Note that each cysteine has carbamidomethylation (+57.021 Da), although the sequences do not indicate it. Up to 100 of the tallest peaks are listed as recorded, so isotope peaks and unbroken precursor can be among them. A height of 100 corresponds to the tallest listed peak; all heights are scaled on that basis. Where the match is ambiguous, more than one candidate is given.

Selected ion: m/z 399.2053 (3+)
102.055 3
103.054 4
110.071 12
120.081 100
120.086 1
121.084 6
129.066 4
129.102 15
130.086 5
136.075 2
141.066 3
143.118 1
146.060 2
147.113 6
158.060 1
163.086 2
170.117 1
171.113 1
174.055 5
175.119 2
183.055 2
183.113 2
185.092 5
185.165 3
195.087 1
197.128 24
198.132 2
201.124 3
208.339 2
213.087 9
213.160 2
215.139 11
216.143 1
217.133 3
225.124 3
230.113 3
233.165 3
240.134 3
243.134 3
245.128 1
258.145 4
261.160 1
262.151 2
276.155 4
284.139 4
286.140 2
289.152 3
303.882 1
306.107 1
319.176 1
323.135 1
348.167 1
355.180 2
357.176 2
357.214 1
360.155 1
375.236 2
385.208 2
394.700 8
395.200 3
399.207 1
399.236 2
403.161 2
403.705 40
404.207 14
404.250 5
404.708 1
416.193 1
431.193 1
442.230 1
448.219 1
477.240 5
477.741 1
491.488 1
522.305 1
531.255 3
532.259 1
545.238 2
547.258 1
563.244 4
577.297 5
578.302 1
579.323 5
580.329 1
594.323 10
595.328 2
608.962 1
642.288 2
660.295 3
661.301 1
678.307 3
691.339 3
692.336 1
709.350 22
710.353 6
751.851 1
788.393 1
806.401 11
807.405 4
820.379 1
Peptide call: ELFPDW(kyn)KEK
Estimated confidence: 0.90
Next best: none close
Chemical formula: C56H82N12O17; Share of listed intensity explained: 74%; Bonds covered: 7 of 8; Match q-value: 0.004; From protein: Electron transfer flavoprotein-ubiquinone oxidoreductase, mitochondrial (ETFDH, Q16134); Residues whose order the peaks leave open: E1-L2
Interpreted peaks:
147.113	y1+
276.155	y2+
404.250	y3+
594.323	y4+
709.350	y5+
355.180	y5++
806.401	y6+
403.705	y6++
477.240	y7++
243.134	b2+
129.102	y1-H2O+
130.086	y1-NH3+
258.145	y2-H2O+
577.297	y4-NH3+
289.152	y4-NH3++
691.339	y5-H2O+
788.393	y6-H2O+
394.700	y6-H2O++
225.124	b2-H2O+
102.055	a1+
215.139	a2+
399.207	p+++
185.092	int. PD-CO
213.087	int. PD
217.133	int. FP-CO
233.165	int. LF-CO
245.128	int. FP
261.160	int. LF
306.107	int. DW(kyn)
319.176	int. W(kyn)K
360.155	int. FPD
403.161	int. PDW(kyn)
448.219	int. W(kyn)KE
531.255	int. PDW(kyn)K
563.244	int. DW(kyn)KE
660.295	int. PDW(kyn)KE
120.081	imm. F
121.084	imm. F isotope
216.143	a2+ isotope
395.200	y6-H2O++ isotope
404.207	y6++ isotope
404.708	y6++ 2nd isotope
477.741	y7++ isotope
532.259	int. PDW(kyn)K isotope
578.302	y4-NH3+ isotope
595.328	y4+ isotope
661.301	int. PDW(kyn)KE isotope
692.336	y5-H2O+ isotope
710.353	y5+ isotope
807.405	y6+ isotope

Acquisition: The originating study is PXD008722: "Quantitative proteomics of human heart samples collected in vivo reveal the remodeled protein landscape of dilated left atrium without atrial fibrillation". Sample: Homo sapiens. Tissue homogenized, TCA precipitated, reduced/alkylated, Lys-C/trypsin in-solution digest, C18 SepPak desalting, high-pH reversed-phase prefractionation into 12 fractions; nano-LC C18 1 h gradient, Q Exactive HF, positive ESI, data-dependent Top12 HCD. The sample: material: right atrium biopsy; clinical group: mitral valve regurgitation; fraction: 10. Peptides were produced with trypsin as the protease. These are HCD spectra.